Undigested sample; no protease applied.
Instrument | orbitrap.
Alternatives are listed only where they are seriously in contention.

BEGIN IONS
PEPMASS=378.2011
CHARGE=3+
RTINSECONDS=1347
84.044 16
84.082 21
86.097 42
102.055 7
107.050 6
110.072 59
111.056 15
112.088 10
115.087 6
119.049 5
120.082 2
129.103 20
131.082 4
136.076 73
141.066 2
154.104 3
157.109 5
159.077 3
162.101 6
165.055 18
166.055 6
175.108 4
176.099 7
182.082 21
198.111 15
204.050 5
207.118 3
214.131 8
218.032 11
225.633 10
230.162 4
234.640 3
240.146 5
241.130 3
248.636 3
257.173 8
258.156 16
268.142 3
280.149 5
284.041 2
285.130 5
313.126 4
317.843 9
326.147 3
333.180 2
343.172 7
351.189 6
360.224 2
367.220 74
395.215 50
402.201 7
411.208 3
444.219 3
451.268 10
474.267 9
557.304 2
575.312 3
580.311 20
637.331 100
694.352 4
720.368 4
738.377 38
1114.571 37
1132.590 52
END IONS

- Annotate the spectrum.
  84.044: immonium E-H2O
86.097: immonium L/I
102.055: immonium E
110.072: immonium H
112.088: immonium R-NH3
131.082: TG-CO internal
136.076: immonium Y
141.066: TG-H2O internal
159.077: TG internal
182.082: y1
198.111: b3 2+
230.162: a2
240.146: b2-H2O
241.130: b2-NH3
248.636: b4 2+
258.156: b2
268.142: b5-H2O 2+
343.172: GER internal
367.220: a3
395.215: b3
411.208: b7-NH3 2+
444.219: TGER internal
451.268: y3
580.311: y4
637.331: y5
720.368: y6-H2O
738.377: y6
1132.590: precursor

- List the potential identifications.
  {"RTHTGERLY": "99%"}

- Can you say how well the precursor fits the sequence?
  The error is +2.6 ppm, given a calculated m/z of 378.2001.

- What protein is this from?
  Zinc finger protein 696 (ZNF696, Q9H7X3), residues 229 to 237.

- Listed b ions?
  b2, b3 and b4.